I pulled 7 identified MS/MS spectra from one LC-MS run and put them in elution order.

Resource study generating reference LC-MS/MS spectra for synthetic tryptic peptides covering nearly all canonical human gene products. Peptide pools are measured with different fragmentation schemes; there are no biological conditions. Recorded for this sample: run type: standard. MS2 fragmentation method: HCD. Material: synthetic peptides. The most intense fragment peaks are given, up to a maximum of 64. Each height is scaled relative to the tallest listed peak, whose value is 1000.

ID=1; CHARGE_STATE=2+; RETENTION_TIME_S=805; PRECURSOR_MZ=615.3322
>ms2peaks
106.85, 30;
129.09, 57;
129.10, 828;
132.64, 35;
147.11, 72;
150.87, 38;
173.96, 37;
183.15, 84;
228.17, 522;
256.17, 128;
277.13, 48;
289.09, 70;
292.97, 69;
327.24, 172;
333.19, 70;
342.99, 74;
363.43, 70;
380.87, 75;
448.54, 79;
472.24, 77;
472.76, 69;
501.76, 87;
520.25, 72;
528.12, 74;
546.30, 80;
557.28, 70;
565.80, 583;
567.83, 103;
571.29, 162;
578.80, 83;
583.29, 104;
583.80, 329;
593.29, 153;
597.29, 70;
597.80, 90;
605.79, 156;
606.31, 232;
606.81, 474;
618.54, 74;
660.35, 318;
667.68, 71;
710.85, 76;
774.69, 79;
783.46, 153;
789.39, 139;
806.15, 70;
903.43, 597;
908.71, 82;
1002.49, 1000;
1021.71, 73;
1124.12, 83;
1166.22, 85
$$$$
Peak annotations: 228.17 = b2, 327.24 = b3, 333.19 = y3, 501.76 = y10^2+, 546.30 = y6, 557.28 = y11-17^2+, 565.80 = y11^2+, 606.81 = prec-17^2+, 660.35 = y7, 789.39 = y8, 903.43 = y9, 1002.49 = y10
Peptide: VKVNENAAAGTR, very high
Explained intensity: 48% | Bonds covered: 7 of 11

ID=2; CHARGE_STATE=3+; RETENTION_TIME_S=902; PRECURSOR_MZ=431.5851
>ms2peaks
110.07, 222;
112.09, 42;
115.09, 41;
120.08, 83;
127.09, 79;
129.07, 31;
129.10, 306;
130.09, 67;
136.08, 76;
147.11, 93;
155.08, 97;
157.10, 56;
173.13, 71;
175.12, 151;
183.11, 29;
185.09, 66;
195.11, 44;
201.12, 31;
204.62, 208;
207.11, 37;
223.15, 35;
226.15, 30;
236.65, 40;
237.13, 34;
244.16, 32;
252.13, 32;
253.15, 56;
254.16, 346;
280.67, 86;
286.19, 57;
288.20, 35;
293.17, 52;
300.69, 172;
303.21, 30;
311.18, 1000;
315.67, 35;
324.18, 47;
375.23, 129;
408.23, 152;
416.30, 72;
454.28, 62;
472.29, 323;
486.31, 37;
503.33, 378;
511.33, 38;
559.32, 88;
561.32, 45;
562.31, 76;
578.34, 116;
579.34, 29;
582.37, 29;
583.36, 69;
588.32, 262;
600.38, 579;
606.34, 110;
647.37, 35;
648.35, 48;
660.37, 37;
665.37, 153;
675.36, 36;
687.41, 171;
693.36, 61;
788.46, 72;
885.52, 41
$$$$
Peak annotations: 112.09 = imm. R-17, 127.09 = internal PG-28, 129.10 = y1-18, 130.09 = y1-17, 147.11 = y1, 155.08 = internal PG, 157.10 = internal SP-28, 173.13 = internal SI-28, 183.11 = internal SI-18, 185.09 = internal SP, 195.11 = internal PP, 201.12 = internal SI, 204.62 = b4^2+, 237.13 = b2-17, 252.13 = internal PGP, 253.15 = b5^2+, 254.16 = b2, 286.19 = y2-17, 293.17 = b3-18, 300.69 = y5^2+, 303.21 = y2, 311.18 = b3, 408.23 = b4, 416.30 = y3, 454.28 = internal PSIR, 503.33 = y4, 578.34 = a6, 582.37 = y5-18, 583.36 = y5-17, 588.32 = b6-18, 600.38 = y5, 606.34 = b6, 665.37 = a7, 675.36 = b7-18, 687.41 = y6, 693.36 = b7, 788.46 = y7, 885.52 = y8
Peptide: RPGPPTSPSIRK, very high
Explained intensity: 74% | Bonds covered: 10 of 11

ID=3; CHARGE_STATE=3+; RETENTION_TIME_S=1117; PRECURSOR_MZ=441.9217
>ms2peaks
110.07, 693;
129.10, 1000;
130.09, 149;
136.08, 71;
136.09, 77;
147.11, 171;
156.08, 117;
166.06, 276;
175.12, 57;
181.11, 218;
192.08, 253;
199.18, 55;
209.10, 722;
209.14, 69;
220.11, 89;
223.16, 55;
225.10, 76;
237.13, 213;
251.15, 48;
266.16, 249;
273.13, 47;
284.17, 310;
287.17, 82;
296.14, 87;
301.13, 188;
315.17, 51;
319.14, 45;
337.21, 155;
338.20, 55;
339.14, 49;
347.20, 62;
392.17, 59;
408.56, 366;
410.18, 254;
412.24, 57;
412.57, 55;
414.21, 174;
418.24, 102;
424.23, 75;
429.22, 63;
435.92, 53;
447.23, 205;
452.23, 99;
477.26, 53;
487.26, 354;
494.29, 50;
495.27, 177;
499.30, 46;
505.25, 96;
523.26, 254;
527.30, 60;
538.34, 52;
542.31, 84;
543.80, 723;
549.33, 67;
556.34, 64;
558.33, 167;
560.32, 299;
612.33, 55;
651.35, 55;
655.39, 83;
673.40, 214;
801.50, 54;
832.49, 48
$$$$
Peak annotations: 110.07 = imm. H, 129.10 = y1-18, 130.09 = y1-17, 136.08 = imm. Y, 147.11 = y1, 181.11 = a2, 209.10 = b2, 225.10 = internal HS, 266.16 = y2-18, 273.13 = internal YH-28, 284.17 = y2, 296.14 = b3, 301.13 = internal YH, 315.17 = internal SGGI, 337.21 = y5^2+, 339.14 = internal HSGG, 392.17 = b5-18, 410.18 = b5, 414.21 = internal LYH, 418.24 = y11^3+, 429.22 = y3-18, 435.92 = prec-18^3+, 447.23 = y3, 495.27 = a6, 505.25 = b6-18, 523.26 = b6, 527.30 = internal ILYH, 542.31 = y4-18, 549.33 = y10-18^2+, 558.33 = y10^2+, 560.32 = y4, 651.35 = b7, 673.40 = y5, 801.50 = y6
Peptide: AHSGGIKILYHK, very high
Explained intensity: 64% | Bonds covered: 10 of 11

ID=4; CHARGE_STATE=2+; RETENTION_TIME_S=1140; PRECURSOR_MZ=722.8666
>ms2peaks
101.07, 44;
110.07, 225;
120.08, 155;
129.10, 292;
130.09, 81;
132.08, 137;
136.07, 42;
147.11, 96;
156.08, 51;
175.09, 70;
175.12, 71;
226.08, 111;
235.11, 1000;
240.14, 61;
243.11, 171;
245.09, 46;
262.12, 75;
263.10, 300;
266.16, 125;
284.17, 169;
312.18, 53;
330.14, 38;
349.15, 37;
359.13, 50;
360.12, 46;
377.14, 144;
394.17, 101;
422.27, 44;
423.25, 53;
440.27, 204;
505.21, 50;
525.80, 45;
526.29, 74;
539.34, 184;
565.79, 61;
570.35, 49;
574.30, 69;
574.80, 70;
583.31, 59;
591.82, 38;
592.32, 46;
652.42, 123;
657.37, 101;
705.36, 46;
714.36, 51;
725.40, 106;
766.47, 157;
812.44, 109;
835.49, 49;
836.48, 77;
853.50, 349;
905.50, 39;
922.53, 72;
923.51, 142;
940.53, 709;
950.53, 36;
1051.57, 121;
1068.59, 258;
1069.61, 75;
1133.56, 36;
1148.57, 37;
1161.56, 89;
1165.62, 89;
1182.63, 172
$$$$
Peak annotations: 101.07 = imm. Q, 110.07 = imm. H, 120.08 = imm. F, 129.10 = y1-18, 130.09 = y1-17, 147.11 = y1, 235.11 = a2, 243.11 = internal NQ, 245.09 = b2-18, 262.12 = internal FN, 263.10 = b2, 266.16 = y2-18, 284.17 = y2, 330.14 = internal NQS, 349.15 = a3, 359.13 = b3-18, 360.12 = b3-17, 377.14 = b3, 423.25 = y3-17, 440.27 = y3, 505.21 = b4, 526.29 = y9-17^2+, 539.34 = y4, 583.31 = y10-17^2+, 591.82 = y10^2+, 592.32 = y10^2+ 13C, 652.42 = y5, 714.36 = prec-17^2+, 766.47 = y6, 835.49 = y7-18, 836.48 = y7-17, 853.50 = y7, 922.53 = y8-18, 923.51 = y8-17, 940.53 = y8, 1051.57 = y9-17, 1068.59 = y9, 1161.56 = b10, 1165.62 = y10-17, 1182.63 = y10
Peptide: DFNQSSNLVRHK, very high
Explained intensity: 79% | Bonds covered: 10 of 11

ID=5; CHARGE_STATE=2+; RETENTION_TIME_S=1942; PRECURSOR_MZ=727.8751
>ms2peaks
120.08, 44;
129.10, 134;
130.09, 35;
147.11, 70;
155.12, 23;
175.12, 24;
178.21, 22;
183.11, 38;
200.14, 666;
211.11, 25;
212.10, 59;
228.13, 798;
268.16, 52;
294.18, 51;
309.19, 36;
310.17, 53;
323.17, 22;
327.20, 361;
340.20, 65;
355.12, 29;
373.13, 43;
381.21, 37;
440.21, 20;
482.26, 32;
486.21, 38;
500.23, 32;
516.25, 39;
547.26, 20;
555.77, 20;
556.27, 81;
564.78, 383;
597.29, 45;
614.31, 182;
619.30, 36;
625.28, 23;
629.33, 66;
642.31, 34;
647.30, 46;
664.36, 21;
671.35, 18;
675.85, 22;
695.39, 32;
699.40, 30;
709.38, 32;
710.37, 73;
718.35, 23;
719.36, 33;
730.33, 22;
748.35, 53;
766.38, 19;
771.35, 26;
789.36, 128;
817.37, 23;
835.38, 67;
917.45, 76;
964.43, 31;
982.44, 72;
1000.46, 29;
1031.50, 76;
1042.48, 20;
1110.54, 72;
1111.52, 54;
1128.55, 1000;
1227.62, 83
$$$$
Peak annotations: 120.08 = imm. F, 129.10 = y1-18, 130.09 = y1-17, 147.11 = y1, 200.14 = a2, 211.11 = b2-17, 212.10 = internal PN, 228.13 = b2, 294.18 = y2, 309.19 = b3-18, 310.17 = b3-17, 327.20 = b3, 340.20 = internal PNK, 381.21 = y3, 482.26 = y4, 500.23 = internal PNKC[+57.0215], 516.25 = y8^2+, 555.77 = y9-18^2+, 556.27 = y9-17^2+, 564.78 = y9^2+, 614.31 = y10^2+, 629.33 = y5, 647.30 = internal PNKC[+57.0215]F, 719.36 = prec-17^2+, 748.35 = internal PNKC[+57.0215]FT, 771.35 = y6-18, 789.36 = y6, 917.45 = y7, 1031.50 = y8, 1110.54 = y9-18, 1111.52 = y9-17, 1128.55 = y9, 1227.62 = y10
Peptide: NLVPNKC[+57.0215]FTSFK, very high
Explained intensity: 83% | Bonds covered: 10 of 11

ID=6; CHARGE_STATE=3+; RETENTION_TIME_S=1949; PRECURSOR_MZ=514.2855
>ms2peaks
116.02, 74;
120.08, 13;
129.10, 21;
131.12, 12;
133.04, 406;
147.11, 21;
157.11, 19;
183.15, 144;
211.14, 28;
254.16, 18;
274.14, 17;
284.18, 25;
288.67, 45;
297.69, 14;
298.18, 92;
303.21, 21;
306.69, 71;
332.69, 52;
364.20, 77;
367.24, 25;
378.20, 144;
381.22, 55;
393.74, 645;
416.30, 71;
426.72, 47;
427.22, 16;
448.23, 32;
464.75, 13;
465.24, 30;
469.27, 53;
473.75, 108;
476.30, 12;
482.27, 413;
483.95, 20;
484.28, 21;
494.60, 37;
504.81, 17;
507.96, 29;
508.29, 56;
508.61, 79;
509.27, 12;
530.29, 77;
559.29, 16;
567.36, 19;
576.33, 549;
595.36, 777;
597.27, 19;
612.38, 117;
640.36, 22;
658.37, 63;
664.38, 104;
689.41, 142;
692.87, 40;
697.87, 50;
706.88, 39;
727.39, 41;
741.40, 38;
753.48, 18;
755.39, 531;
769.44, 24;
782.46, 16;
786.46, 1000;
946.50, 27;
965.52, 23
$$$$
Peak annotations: 129.10 = y1-18, 133.04 = imm. C(cam), 147.11 = y1, 183.15 = internal PL-28, 211.14 = internal PL, 254.16 = b2, 288.67 = y4^2+, 298.18 = b5^2+, 303.21 = y2, 367.24 = b3, 378.20 = b6^2+, 393.74 = y6^2+, 416.30 = y3, 426.72 = b7^2+, 473.75 = y7^2+, 482.27 = b4, 508.29 = prec-18^3+, 508.61 = prec-17^3+, 530.29 = y8^2+, 567.36 = a5, 576.33 = y4, 595.36 = b5, 640.36 = internal PIC[+57.0215]LR, 689.41 = y5, 692.87 = y11^2+, 697.87 = b11^2+, 727.39 = a6, 755.39 = b6, 769.44 = y6-17, 786.46 = y6, 946.50 = y7, 965.52 = b8
Peptide: RPLDLC[+57.0215]PIC[+57.0215]LRK, very high
Explained intensity: 83% | Bonds covered: 11 of 11

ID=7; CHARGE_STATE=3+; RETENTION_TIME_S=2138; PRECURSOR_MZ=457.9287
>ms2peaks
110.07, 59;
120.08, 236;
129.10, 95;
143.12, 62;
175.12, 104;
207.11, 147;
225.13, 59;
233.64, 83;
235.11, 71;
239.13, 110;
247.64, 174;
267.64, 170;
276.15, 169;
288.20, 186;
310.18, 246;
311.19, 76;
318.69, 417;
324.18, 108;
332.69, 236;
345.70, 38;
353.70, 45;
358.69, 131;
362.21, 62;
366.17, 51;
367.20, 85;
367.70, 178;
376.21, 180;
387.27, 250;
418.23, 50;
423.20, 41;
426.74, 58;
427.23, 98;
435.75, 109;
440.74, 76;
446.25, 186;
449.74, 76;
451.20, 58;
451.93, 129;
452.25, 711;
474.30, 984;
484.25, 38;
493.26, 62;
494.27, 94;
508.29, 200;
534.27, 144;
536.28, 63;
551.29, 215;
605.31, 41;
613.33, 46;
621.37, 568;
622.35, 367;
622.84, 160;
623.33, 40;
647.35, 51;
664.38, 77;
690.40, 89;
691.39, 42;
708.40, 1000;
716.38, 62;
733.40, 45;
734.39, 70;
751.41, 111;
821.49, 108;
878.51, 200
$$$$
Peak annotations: 110.07 = imm. H, 120.08 = imm. F, 175.12 = y1, 207.11 = internal SF-28, 235.11 = internal SF, 239.13 = b4-17^2+, 247.64 = b4^2+, 267.64 = b5-17^2+, 276.15 = b5^2+, 288.20 = y2, 311.19 = y5^2+, 324.18 = b6-17^2+, 332.69 = b6^2+, 345.70 = y6-18^2+, 366.17 = internal DLH, 367.20 = b7-18^2+, 367.70 = b7-17^2+, 376.21 = b7^2+, 387.27 = y3, 423.20 = internal DLHG, 440.74 = b8-18^2+, 449.74 = b8^2+, 451.93 = prec-18^3+, 452.25 = prec-17^3+, 474.30 = y4, 484.25 = b9-18^2+, 493.26 = b9^2+, 494.27 = b4, 508.29 = y9^2+, 534.27 = b5-17, 551.29 = b5, 613.33 = y11-18^2+, 621.37 = y5, 647.35 = b6-17, 664.38 = b6, 690.40 = y6-18, 708.40 = y6, 733.40 = b7-18, 734.39 = b7-17, 751.41 = b7, 821.49 = y7, 878.51 = y8
Peptide: KDLHGLSFSVLR, very high
Explained intensity: 75% | Bonds covered: 9 of 11